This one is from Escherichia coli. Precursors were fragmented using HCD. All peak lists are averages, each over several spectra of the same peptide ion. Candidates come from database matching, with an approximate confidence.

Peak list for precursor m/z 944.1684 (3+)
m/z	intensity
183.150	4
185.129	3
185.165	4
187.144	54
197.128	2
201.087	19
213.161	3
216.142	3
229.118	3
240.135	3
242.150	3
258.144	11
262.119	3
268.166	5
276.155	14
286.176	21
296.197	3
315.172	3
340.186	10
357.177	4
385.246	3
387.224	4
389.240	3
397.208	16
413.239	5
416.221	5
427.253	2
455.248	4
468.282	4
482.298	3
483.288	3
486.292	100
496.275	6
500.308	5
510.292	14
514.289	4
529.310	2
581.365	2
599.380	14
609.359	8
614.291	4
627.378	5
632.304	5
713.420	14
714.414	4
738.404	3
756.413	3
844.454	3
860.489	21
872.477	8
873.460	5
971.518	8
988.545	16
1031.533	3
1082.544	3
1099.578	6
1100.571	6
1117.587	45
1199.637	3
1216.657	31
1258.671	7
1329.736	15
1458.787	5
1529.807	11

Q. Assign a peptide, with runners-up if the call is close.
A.
1. M[+15.9949]TLVDTPNAKTIAELVEQFNLPIEK, 0.95

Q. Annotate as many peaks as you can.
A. 276.155 y2, 389.240 y3, 486.292 y4, 599.380 y5, 713.420 y6, 860.489 y7, 988.545 y8, 1117.587 y9, 1216.657 y10, 1329.736 y11, 1458.787 y12, 1529.807 y13, 872.477 y15^2, 258.144 y2-H2O, 468.282 y4-H2O, 581.365 y5-H2O, 971.518 y8-NH3, 1099.578 y9-H2O, 1100.571 y9-NH3, 1199.637 y10-NH3, 756.413 y13-H2O^2, 185.129 int IA, 185.165 int LV-CO, 201.087 int AE, 213.161 int LV, 229.118 int VE, 262.119 int FN, 268.166 int TIA-H2O, 286.176 int TIA, 340.186 int PIE, 357.177 int VEQ, 413.239 int AELV, 427.253 int IAEL, 714.414 y6 M+1

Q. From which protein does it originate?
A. Proline--tRNA ligase (proS, P16659), residues 252 to 276.